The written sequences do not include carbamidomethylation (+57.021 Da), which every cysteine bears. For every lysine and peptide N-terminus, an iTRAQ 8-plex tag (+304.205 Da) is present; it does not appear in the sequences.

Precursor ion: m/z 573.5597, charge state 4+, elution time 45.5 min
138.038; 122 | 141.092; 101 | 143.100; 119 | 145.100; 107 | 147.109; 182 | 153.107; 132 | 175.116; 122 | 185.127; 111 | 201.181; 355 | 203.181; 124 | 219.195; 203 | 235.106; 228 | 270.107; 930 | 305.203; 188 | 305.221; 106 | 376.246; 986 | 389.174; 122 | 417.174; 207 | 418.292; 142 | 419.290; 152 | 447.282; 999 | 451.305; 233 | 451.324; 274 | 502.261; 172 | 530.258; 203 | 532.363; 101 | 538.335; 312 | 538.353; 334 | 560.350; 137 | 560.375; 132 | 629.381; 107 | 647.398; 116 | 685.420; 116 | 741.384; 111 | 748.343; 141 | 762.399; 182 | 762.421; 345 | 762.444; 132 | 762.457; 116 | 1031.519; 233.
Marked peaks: 451.324 (y1), 538.353 (y2), 685.420 (y3), 376.246 (b1), 447.282 (b2), 560.375 (b3), 647.398 (b4), 762.421 (b5), 1031.519 (b8), 629.381 (b4-H2O), 419.290 (a2), 532.363 (a3), 185.127 (int(AL)), 235.106 (int(FS)), 270.107 (int(DPG)), 417.174 (int(PGDF)), 530.258 (int(PGDFL))
Proposed peptide: AALSDPGDFLLSDFSK (confident)
Mods: only the fixed ones
Chemical formula: C90[13C]14H163N23[15N]2O32
Monoisotopic mass: 2290.2306 Da
Precursor mass error: -9.1 ppm
Intensity explained: 60%
Backbone bonds with an ion: 9 of 15
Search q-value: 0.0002

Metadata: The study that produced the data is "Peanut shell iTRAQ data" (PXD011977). Species of origin: Arachis hypogaea. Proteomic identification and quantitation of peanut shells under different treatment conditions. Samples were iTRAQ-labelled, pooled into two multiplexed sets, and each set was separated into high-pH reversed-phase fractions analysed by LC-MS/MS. Conditions of this sample: run type: fraction series; material: shell; extract: high-pH reversed-phase peptide fraction; itraq channels: mixed treatment conditions. Digested with trypsin. What were the spectra measured on? TripleTOF 5600.